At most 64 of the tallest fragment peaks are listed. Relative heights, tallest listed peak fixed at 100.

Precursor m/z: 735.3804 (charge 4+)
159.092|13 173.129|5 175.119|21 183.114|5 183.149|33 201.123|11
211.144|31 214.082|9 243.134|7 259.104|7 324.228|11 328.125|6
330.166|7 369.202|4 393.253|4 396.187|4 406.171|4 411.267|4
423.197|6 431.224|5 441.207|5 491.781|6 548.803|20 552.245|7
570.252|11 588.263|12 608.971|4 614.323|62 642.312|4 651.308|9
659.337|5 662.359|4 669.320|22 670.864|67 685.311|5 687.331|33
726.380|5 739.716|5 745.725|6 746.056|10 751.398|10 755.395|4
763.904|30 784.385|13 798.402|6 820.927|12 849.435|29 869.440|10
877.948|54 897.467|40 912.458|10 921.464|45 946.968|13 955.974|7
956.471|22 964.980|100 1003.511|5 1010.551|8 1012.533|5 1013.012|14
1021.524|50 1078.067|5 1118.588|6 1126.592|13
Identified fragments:
159.092  W immonium
173.129  internal SL-CO
175.119  y1
183.114  internal SL-H2O
183.149  internal PI-CO
201.123  internal SL
211.144  internal PI
243.134  internal LE
259.104  b4
324.228  internal PII
328.125  b5-H2O
330.166  internal SLE
369.202  y3
441.207  b6-H2O
491.781  y9 2+
548.803  y10 2+
570.252  b7-H2O
588.263  b7
614.323  y11 2+
659.337  a8
669.320  b8-H2O
670.864  y12 2+
687.331  b8
751.398  y21 3+
755.395  y13-NH3 2+
763.904  y13 2+
784.385  b9
820.927  y14 2+
849.435  y15 2+
869.440  y16-NH3 2+
877.948  y16 2+
897.467  b10
912.458  y17-H2O 2+
921.464  y17 2+
955.974  y18-H2O 2+
956.471  y18-NH3 2+
964.980  y18 2+
1010.551  b11
1013.012  y19-NH3 2+
1021.524  y19 2+
1078.067  y20 2+
1126.592  y21 2+
Leading candidate: GGGSSLEVPIISSGGNWLMNGLSSLRGHR, 99%
Molecular formula: C125H204N40O40S
Precursor error: +1.6 ppm
Intensity explained: 87%
Bonds covered: 17 of 28
Protein match: Rho GTPase-activating protein 22 (ARHGAP22, Q7Z5H3)
Residues: 444-472
Measured neutral mass: 2937.492 Da
Residues whose order the peaks leave open: G1-S4, S5-E7, G21-R26, G27-H28

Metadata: The origin of the sample is Homo sapiens. Peptides were generated by digestion with trypsin. Fragmentation | HCD.